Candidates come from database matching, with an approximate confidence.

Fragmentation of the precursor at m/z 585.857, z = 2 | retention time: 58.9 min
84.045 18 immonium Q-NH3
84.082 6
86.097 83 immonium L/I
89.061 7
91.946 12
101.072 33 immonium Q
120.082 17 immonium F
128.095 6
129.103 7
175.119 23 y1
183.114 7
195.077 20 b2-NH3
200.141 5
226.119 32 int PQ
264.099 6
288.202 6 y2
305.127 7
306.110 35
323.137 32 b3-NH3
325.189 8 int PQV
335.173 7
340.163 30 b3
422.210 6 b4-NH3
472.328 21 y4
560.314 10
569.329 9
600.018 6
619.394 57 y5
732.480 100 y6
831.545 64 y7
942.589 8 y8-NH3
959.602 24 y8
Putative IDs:
* NPQVIFAILR | near certain, 99%
PTMs: none
Molecular formula: C55H91N15O13
Calculated mass: 1169.6921 Da
Intensity explained: 82%
Bond coverage: 7 of 9
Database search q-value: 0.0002
Source protein: RabGAP/TBC domain-containing protein (DDB_G0290597, Q54FT8)
Location: 222-231
Precursor neutral mass: 1169.699 Da

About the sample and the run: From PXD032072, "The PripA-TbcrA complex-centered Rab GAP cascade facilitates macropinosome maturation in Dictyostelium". Source organism: Dictyostelium discoideum. The proteins were cleaved with trypsin. Peptides were fragmented with HCD and the spectra were recorded on Q Exactive.